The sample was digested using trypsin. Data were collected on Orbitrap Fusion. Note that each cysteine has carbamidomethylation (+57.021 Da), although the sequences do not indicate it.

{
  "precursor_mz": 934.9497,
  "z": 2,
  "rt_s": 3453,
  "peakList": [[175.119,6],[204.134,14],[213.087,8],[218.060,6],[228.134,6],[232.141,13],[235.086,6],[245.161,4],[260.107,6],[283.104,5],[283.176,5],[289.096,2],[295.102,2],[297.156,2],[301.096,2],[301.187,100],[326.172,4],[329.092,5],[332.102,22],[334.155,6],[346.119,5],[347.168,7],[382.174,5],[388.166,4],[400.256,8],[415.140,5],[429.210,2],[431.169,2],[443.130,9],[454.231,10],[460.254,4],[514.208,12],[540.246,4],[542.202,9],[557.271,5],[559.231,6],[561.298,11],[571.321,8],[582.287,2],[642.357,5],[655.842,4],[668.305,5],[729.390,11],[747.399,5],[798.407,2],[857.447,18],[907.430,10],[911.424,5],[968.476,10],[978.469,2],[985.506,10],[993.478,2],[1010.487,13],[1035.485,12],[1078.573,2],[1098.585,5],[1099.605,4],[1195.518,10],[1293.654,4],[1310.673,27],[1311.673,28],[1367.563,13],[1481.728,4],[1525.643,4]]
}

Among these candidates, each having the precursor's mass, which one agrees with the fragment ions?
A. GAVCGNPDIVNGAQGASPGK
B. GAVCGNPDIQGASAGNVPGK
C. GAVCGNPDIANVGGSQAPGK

Answer: B, GAVCGNPDIQGASAGNVPGK. The b and y ions that match come to 10 for A, 15 for B and 10 for C.

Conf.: high
Labelled peaks:
y_2 204.13
internal-PD 213.09
internal-CG 218.06
b_3 228.13
internal-VC 260.11
y_3-18 283.18
y_3 301.19
internal-PDI 326.17
internal-CGN 332.10
b_4 388.17
y_4 400.26
internal-VCGN 431.17
internal-PDIQ 454.23
b_6-17 542.20
b_6 559.23
y_6 571.32
internal-PDIQGA 582.29
y_7 642.36
y_14^2 655.84
y_8 729.39
y_10 857.45
y_11-17 968.48
y_11 985.51
y_12 1098.59
y_14-17 1293.65
y_14 1310.67
y_14+i 1311.67
y_16 1481.73